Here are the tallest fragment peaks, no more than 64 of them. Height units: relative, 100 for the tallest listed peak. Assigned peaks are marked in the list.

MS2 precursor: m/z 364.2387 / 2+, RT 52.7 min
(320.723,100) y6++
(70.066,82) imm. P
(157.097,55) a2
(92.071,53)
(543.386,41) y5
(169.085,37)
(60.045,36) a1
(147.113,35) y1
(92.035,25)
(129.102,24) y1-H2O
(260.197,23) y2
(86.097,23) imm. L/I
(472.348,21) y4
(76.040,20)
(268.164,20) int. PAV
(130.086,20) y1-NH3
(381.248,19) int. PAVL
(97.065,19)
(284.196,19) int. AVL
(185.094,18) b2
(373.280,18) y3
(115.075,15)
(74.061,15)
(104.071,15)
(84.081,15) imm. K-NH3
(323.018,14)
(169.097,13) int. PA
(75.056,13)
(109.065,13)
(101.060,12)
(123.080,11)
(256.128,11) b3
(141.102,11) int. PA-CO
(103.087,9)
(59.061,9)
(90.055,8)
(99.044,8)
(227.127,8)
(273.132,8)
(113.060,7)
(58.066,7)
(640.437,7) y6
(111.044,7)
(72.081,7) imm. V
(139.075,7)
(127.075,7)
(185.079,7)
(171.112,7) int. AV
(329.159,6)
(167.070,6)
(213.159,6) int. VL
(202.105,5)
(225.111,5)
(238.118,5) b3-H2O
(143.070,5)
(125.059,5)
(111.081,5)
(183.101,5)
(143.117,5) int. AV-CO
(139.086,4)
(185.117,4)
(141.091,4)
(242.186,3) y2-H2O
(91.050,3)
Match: SPAVLLK - almost certain
Calculated monoisotopic mass: 726.4640 Da
Backbone bonds with an ion: 6 of 6
Protein: phosphoribosylformylglycinamidine synthase (CHLRE_08g364800v5, A8J3Y6)
Protein positions: 1277-1283
Precursor neutral mass: 726.463 Da

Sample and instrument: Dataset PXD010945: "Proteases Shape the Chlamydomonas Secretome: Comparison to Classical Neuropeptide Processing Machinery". The sample was sourced from Chlamydomonas reinhardtii. Soluble mating secretome separated by SDS-PAGE, gel slices in-gel digested with trypsin; nanoUPLC C18 reversed-phase, 3-35% acetonitrile gradient, Orbitrap Fusion DDA; Mascot search. Experimental condition: material: soluble secretome of mating gametes; extract: SDS-PAGE gel slice, tryptic digest. Proteins were proteolysed with trypsin. Instrument | Orbitrap Fusion.